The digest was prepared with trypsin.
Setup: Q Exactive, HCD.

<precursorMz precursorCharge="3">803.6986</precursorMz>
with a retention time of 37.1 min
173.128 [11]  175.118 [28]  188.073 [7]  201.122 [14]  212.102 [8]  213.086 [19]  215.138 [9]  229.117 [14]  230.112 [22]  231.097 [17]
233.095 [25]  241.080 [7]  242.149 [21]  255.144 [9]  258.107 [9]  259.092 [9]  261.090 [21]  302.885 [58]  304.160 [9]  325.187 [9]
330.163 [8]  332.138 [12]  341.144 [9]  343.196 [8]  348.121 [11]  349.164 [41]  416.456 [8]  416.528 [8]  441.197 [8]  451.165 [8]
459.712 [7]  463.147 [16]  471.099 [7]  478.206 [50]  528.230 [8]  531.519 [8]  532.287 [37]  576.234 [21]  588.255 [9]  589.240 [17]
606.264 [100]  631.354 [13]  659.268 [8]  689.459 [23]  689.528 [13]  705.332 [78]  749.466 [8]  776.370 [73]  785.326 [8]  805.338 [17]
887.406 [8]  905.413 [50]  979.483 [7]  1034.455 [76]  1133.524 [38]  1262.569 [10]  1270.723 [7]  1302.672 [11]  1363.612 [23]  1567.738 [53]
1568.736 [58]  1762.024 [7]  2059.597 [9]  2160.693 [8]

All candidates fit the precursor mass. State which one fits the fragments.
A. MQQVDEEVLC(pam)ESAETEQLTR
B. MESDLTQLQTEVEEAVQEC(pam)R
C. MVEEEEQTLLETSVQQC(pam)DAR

Candidate B. Number of matched b and y ions: 1 for A, 16 for B and 1 for C.

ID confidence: high, 90%
Annotated peaks:
y1: 175.118
int(DL-CO): 201.122
int(TQ-H2O): 212.102
int(LT): 215.138
int(DL): 229.117
int(TQ): 230.112
y3-NH3(2+): 231.097
a2: 233.095
int(EE-H2O): 241.080
int(QL): 242.149
int(QE): 258.107
int(EE): 259.092
b2: 261.090
int(LTQ-H2O): 325.187
int(DLT): 330.163
y2-NH3: 332.138
int(LTQ): 343.196
b3: 348.121
y2: 349.164
b4: 463.147
y3: 478.206
b5: 576.234
y4-H2O: 588.255
y4-NH3: 589.240
y4: 606.264
b6-H2O: 659.268
y5: 705.332
y6: 776.370
b7: 805.338
y7-H2O: 887.406
y7: 905.413
y8: 1034.455
y9: 1133.524
y10: 1262.569
y11: 1363.612